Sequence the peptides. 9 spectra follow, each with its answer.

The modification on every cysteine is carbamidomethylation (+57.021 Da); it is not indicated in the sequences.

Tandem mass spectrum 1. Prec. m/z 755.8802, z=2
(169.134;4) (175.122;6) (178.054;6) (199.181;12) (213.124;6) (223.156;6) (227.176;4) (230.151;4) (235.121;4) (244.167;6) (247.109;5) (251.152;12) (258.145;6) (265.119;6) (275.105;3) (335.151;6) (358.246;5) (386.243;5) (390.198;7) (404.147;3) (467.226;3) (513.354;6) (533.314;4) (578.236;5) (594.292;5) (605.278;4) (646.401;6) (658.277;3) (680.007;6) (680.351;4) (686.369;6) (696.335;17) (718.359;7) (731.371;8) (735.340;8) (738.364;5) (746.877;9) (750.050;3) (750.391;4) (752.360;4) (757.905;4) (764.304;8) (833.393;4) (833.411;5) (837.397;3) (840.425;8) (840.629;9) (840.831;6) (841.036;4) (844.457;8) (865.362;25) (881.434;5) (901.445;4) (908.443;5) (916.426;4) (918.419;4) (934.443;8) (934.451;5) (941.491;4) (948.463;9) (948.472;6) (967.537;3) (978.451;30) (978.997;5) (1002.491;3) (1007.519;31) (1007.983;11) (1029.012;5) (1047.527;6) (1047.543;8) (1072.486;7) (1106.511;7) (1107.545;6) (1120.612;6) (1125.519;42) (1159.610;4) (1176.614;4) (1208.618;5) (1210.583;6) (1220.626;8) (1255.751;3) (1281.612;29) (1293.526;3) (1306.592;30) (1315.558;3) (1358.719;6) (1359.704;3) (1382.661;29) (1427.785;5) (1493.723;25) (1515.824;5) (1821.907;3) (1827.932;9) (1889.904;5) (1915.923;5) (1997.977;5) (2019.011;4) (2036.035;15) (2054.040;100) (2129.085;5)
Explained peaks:
- 175.122: y1
- 335.151: y2
- 578.236: y4
- 865.362: y6
- 978.451: y7
- 1125.519: y8
- 1281.612: y10
- 1382.661: y11
- 230.151: b2
- 386.243: b4
- 533.314: b5
- 646.401: b6
- 1176.614: b10
- 213.124: b2-NH3
- 358.246: a4
- 746.877: precursor-H2O²⁺
- 258.145: int TGV
Assignment: KTGVFLTWNECR
Confidence in the match: near certain, 99%
Next best: none in contention
Modified residues: only the fixed ones
Backbone bonds with an ion: 8 of 11
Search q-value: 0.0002
From protein: Ribonuclease H1 (RNASEH1, O60930)
Residues whose order the peaks leave open: G3-V4, T7-W8, N9-E10

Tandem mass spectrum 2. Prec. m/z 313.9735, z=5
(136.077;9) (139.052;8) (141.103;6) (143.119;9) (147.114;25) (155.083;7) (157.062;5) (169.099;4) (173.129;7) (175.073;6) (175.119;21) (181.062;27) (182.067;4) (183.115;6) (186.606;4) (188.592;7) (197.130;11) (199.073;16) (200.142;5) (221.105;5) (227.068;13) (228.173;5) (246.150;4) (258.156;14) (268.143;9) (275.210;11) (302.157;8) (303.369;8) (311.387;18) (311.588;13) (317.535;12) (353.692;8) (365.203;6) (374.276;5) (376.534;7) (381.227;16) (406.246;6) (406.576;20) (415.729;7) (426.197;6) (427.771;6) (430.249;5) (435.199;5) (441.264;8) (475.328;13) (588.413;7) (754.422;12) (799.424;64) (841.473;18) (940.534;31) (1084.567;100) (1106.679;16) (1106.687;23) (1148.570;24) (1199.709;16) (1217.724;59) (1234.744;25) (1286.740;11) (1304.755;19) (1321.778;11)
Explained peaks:
- 147.114: y1
- 275.210: y2
- 374.276: y3
- 475.328: y4
- 588.413: y5
- 317.535: y9³⁺
- 1106.679: y10
- 1234.744: y11
- 1321.778: y12
- 441.264: y12³⁺
- 1217.724: y11-NH3
- 1304.755: y12-NH3
- 227.068: b2-H2O
Assignment: EDSQRPGAHLTVKK
Confidence in the match: near certain, 99%
Next best: none in contention
Modified residues: none
Backbone bonds with an ion: 9 of 13
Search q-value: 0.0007
Residues whose order the peaks leave open: E1-D2, P6-H9

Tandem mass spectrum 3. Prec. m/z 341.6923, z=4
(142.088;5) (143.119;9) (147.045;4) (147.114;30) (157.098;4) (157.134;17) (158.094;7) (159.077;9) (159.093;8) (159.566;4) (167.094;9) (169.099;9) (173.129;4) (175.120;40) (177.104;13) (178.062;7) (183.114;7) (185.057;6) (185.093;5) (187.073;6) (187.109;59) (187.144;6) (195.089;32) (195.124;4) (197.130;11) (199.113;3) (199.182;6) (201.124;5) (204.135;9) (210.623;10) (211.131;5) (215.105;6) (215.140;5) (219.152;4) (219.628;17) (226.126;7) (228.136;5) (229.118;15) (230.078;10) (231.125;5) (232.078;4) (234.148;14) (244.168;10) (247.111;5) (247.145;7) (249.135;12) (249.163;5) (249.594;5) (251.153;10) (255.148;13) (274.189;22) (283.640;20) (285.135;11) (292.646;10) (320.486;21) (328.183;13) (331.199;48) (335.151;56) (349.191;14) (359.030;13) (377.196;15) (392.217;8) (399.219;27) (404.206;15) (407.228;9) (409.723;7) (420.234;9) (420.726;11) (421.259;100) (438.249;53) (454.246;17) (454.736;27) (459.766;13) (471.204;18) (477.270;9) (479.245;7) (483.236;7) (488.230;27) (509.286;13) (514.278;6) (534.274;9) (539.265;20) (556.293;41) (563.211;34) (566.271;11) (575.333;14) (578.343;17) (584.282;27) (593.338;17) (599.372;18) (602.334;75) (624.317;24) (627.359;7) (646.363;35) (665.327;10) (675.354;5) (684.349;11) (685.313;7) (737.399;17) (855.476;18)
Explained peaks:
- 147.114: y1
- 438.249: y4
- 219.628: y4²⁺
- 509.286: y5
- 255.148: y5²⁺
- 624.317: y6
- 737.399: y7
- 514.278: b4
- 627.359: b5
- 855.476: b7
- 249.135: b2-NH3
- 599.372: a5
Assignment: KHFTILDAPGHK
Confidence in the match: very likely, 90%
Next best: none in contention
Modified residues: none
Backbone bonds with an ion: 6 of 11
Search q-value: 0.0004
Residues whose order the peaks leave open: K1-T4, P9-H11

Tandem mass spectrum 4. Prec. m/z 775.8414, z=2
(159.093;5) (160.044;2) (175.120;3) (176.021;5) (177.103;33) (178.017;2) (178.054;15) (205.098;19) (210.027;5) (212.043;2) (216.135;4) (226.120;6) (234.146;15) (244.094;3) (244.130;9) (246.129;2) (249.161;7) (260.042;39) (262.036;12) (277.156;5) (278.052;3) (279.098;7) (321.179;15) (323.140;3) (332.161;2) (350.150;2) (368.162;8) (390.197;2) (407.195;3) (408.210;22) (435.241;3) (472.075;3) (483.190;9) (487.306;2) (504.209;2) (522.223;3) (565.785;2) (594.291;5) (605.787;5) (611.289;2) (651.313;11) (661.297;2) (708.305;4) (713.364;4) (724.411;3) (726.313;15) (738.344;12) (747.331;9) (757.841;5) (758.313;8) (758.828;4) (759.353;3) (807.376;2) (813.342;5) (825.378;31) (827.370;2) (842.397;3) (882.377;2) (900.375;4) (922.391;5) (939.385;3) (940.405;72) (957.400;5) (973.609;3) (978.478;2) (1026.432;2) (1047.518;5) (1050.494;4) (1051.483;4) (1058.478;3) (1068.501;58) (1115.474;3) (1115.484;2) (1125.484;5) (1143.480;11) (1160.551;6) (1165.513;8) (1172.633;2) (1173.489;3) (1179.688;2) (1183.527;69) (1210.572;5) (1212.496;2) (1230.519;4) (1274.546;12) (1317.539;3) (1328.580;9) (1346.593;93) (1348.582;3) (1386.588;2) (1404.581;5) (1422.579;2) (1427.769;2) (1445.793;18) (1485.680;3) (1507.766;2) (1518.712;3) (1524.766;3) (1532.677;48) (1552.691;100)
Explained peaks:
- 234.146: y2
- 321.179: y3
- 408.210: y4
- 594.291: y5
- 651.313: y6
- 738.344: y7
- 825.378: y8
- 940.405: y9
- 1068.501: y10
- 1183.527: y11
- 1346.593: y12
- 747.331: y13²⁺
- 205.098: b2
- 368.162: b3
- 483.190: b4
- 611.289: b5
- 726.313: b6
- 813.342: b7
- 900.375: b8
- 957.400: b9
- 1143.480: b10
- 1230.519: b11
- 1317.539: b12
- 1404.581: b13
- 216.135: y2-H2O
- 390.197: y4-H2O
- 922.391: y9-H2O
- 1050.494: y10-H2O
- 1051.483: y10-NH3
- 1165.513: y11-H2O
- 1328.580: y12-H2O
- 350.150: b3-H2O
- 708.305: b6-H2O
- 939.385: b9-H2O
- 1212.496: b11-H2O
- 177.103: a2
- 1115.484: a10
- 244.130: int DK
- 279.098: int YD
- 407.195: int YDK
- 522.223: int YDKD
- 159.093: imm(W)
Assignment: GFYDKDSSGWSSSK
Confidence in the match: near certain, 99%
Next best: none in contention
Modified residues: none
Backbone bonds with an ion: 13 of 13
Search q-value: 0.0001
From protein: ATP-dependent RNA helicase DDX3X (DDX3X, O00571)
Residues whose order the peaks leave open: none

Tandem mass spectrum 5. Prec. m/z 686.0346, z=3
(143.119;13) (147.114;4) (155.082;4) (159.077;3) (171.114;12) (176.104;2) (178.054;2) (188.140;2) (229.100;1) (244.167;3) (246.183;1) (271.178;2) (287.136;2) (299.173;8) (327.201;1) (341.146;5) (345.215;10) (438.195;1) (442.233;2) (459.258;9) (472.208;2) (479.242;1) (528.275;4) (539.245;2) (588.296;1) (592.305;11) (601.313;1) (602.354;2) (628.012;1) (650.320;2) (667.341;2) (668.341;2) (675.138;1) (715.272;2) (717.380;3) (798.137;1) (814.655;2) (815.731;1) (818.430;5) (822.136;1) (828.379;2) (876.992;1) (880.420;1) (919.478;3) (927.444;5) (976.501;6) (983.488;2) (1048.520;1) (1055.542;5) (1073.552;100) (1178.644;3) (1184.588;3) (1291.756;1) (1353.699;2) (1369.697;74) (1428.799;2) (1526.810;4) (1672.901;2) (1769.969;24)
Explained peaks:
- 147.114: y1
- 244.167: y2
- 1178.644: y10
- 1428.799: y12
- 1672.901: y14
- 1769.969: y15
- 159.077: b2
- 287.136: b3
Assignment: TGQPMIHIYLDKETGKPK
Confidence in the match: very likely, 90%
Next best: none in contention
Modified residues: none
Backbone bonds with an ion: 7 of 17
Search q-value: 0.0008
From protein: RNA-binding protein EWS (EWSR1, Q01844)
Residues whose order the peaks leave open: T1-G2, M5-I6, H7-I8, Y9-K16

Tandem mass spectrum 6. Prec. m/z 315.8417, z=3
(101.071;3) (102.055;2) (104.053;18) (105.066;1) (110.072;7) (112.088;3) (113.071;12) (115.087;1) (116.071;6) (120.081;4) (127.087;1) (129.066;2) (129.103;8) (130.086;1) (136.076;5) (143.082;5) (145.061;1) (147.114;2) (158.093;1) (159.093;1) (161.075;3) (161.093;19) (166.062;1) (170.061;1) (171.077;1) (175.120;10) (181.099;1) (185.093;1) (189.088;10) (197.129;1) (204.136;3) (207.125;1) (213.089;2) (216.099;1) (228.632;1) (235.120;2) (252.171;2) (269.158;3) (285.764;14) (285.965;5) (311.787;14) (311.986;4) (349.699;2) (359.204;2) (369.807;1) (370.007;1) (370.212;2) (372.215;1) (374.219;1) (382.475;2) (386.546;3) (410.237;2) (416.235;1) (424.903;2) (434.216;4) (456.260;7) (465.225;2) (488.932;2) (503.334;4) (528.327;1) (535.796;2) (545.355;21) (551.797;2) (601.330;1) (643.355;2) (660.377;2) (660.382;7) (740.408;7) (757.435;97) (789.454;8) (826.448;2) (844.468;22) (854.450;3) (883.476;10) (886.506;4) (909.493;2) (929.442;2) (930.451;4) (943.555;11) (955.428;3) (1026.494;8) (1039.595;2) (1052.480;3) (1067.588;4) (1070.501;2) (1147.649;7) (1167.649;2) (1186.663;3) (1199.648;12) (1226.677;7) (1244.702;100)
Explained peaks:
- 175.120: y1
- 545.355: y4
- 660.377: y5
- 757.435: y6
- 844.468: y7
- 189.088: b2
- 158.093: y1-NH3
- 528.327: y4-NH3
- 643.355: y5-NH3
- 740.408: y6-NH3
- 370.212: y6-H2O²⁺
- 171.077: b2-H2O
- 161.093: a2
- 112.088: imm(R-NH3)
Assignment: TSPDTLRR
Confidence in the match: near certain, 99%
Next best: none in contention
Modified residues: none
Backbone bonds with an ion: 5 of 7
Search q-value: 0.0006
From protein: Serine/arginine-rich splicing factor 2 (SRSF2, Q01130)
Residues whose order the peaks leave open: T5-R7

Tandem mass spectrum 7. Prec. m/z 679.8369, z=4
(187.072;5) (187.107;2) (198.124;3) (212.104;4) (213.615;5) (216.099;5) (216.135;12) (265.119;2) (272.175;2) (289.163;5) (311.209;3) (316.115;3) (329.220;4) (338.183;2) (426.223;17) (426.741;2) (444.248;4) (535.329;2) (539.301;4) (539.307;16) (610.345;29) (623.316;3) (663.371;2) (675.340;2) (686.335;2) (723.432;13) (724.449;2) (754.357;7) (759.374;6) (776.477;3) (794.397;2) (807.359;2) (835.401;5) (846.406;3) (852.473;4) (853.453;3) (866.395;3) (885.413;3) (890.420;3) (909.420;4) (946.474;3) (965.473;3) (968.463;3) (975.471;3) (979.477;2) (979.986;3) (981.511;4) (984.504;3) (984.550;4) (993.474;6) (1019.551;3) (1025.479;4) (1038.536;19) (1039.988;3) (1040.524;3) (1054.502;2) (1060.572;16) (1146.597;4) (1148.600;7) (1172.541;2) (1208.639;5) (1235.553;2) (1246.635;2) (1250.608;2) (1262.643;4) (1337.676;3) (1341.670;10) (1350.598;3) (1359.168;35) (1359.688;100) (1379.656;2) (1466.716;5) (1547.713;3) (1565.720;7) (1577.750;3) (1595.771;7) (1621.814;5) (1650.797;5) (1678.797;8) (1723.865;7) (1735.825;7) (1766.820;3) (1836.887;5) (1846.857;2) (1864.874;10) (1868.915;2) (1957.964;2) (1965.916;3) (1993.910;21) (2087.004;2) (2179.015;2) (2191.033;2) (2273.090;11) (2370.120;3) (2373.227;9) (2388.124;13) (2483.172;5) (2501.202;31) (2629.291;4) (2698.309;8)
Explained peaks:
- 289.163: y2
- 426.223: y3
- 213.615: y3²⁺
- 539.307: y4
- 610.345: y5
- 723.432: y6
- 852.473: y7
- 426.741: y7²⁺
- 981.511: y8
- 1038.536: y9
- 1208.639: y11
- 1337.676: y12
- 1466.716: y13
- 1595.771: y14
- 1723.865: y15
- 1957.964: y17
- 979.477: y17²⁺
- 2087.004: y18
- 2273.090: y19
- 2388.124: y20
- 2501.202: y21
- 2629.291: y22
- 216.135: b2
- 329.220: b3
- 444.248: b4
- 759.374: b6
- 846.406: b7
- 993.474: b8
- 1250.608: b10
- 1379.656: b11
- 1565.720: b13
- 1678.797: b14
- 1735.825: b15
- 1864.874: b16
- 1993.910: b17
- 1577.750: y14-H2O
- 2370.120: y20-H2O
- 2483.172: y21-H2O
- 198.124: b2-H2O
- 311.209: b3-H2O
- 975.471: b8-H2O
- 1547.713: b13-H2O
- 1846.857: b16-H2O
- 965.473: a8
- 1650.797: a14
- 1965.916: a17
- 675.340: precursor-H2O⁴⁺
- 187.072: int EG
- 316.115: int EEG
- 979.986: y17²⁺ 13C
Assignment: SKLDWESFKEEEGIGEELAIHNR
Confidence in the match: near certain, 99%
Next best: none in contention
Modified residues: none
Backbone bonds with an ion: 21 of 22
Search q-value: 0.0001
From protein: Craniofacial development protein 1 (CFDP1, Q9UEE9)
Residues whose order the peaks leave open: N22-R23

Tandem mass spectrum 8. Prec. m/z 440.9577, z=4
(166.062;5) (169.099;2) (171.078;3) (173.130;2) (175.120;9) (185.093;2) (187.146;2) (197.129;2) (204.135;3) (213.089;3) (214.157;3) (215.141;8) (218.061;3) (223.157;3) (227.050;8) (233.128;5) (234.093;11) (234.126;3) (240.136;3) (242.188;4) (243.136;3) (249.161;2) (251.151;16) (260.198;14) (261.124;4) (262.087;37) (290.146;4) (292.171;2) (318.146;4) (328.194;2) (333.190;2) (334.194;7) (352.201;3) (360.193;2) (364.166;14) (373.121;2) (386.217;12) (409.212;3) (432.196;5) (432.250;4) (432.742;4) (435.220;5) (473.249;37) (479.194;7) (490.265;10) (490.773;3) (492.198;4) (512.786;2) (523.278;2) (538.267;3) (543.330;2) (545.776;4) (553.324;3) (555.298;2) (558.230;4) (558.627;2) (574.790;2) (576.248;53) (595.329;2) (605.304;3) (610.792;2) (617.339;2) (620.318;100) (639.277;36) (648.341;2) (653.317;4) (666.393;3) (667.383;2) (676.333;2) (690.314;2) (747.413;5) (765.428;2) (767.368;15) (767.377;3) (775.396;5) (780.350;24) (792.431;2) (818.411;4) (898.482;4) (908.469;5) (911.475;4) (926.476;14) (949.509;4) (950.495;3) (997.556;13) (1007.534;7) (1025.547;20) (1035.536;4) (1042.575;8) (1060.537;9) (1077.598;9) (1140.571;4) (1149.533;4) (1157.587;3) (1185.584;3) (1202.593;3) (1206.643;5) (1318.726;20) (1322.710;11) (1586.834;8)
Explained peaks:
- 204.135: y2
- 364.166: y3
- 479.194: y4
- 576.248: y5
- 251.151: b2
- 352.201: b3
- 538.267: b5
- 926.476: b8
- 1025.547: b9
- 1185.584: b10
- 558.230: y5-H2O
- 334.194: b3-H2O
- 648.341: b6-H2O
- 908.469: b8-H2O
- 1007.534: b9-H2O
- 223.157: a2
- 898.482: a8
- 997.556: a9
- 1157.587: a10
- 360.193: int PYV
- 373.121: int CPD
Assignment: IHTGEKPYVCPDCGK
Confidence in the match: near certain, 99%
Next best: none in contention
Modified residues: only the fixed ones
Backbone bonds with an ion: 9 of 14
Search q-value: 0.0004
From protein: DNA-binding protein REPIN1 (REPIN1, Q9BWE0)
Residues whose order the peaks leave open: I1-H2, G4-E5, K6-Y8, G14-K15

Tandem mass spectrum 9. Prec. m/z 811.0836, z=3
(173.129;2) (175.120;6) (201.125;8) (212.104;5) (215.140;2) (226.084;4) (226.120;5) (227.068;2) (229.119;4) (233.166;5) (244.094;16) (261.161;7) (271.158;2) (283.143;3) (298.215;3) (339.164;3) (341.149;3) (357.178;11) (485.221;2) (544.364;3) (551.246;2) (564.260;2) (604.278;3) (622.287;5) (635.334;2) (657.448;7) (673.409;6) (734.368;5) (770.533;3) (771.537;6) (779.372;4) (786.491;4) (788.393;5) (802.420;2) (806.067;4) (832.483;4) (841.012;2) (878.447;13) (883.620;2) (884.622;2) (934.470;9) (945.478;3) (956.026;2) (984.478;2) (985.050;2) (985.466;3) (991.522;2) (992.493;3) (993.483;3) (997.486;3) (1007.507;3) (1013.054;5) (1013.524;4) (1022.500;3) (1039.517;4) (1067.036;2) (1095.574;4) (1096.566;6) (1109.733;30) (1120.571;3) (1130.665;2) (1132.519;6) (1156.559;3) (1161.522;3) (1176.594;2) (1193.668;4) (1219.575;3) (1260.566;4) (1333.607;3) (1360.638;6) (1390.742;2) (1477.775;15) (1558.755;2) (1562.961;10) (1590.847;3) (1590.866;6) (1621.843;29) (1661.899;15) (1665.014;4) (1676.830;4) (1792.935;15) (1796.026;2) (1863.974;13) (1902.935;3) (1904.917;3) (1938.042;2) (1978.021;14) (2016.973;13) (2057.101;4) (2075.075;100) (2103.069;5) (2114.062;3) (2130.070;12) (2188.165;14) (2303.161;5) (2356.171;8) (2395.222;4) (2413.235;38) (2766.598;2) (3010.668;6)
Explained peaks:
- 175.120: y1
- 673.409: y6
- 786.491: y7
- 1130.665: y10
- 1390.742: y12
- 1477.775: y13
- 1590.847: y14
- 1661.899: y15
- 1792.935: y16
- 1863.974: y17
- 1978.021: y18
- 2075.075: y19
- 2188.165: y20
- 2303.161: y21
- 244.094: b2
- 357.178: b3
- 226.084: b2-H2O
- 227.068: b2-NH3
- 339.164: b3-H2O
- 551.246: b5-NH3
- 622.287: b6-NH3
- 1120.571: b21-NH3²⁺
- 283.143: int PNA
- 485.221: int PNAMA
Assignment: QDLPNAMAISEMTDKLGLQSLR
Confidence in the match: near certain, 99%
Next best: none in contention
Modified residues: none
Backbone bonds with an ion: 14 of 21
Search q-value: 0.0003
From protein: ADP-ribosylation factor 4 (ARF4, P18085)
Residues whose order the peaks leave open: E11-M12, T13-K15, G17-L21

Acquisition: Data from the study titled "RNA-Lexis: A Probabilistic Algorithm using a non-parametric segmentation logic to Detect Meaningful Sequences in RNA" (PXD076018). Material from Homo sapiens was analysed. Proteins were subjected to digestion with trypsin. Note that the instrument was Orbitrap Exploris 480. Fragments with a clear isotope pattern were recalculated as singly charged ions.